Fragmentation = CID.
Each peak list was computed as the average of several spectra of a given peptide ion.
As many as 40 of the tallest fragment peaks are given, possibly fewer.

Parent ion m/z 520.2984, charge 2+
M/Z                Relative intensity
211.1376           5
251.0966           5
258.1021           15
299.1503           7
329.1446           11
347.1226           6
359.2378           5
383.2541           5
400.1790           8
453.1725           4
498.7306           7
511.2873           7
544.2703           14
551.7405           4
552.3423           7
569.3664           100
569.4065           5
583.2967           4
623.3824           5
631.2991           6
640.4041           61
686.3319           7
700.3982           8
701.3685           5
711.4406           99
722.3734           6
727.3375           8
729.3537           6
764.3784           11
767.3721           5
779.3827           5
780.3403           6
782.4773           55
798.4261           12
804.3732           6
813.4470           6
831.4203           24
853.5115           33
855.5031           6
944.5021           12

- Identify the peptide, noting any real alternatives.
  1. GEAAAAPLLAR (99%)

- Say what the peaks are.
  y3 at 359.24 | y5 at 569.37 | y6 at 640.40 | y7 at 711.44 | y8 at 782.48 | y9 at 853.51 | b3 at 258.10 | b4 at 329.14 | b5 at 400.18 | y5-NH3 at 552.34 | y6-NH3 at 623.38 | precursor-H2O++ at 511.29 | PL internal at 211.14

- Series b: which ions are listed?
  b3, b4 and b5.

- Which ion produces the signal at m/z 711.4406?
  That peak, m/z 711.4406, is y7: the last 7 residues (AAPLLAR), charge 1+.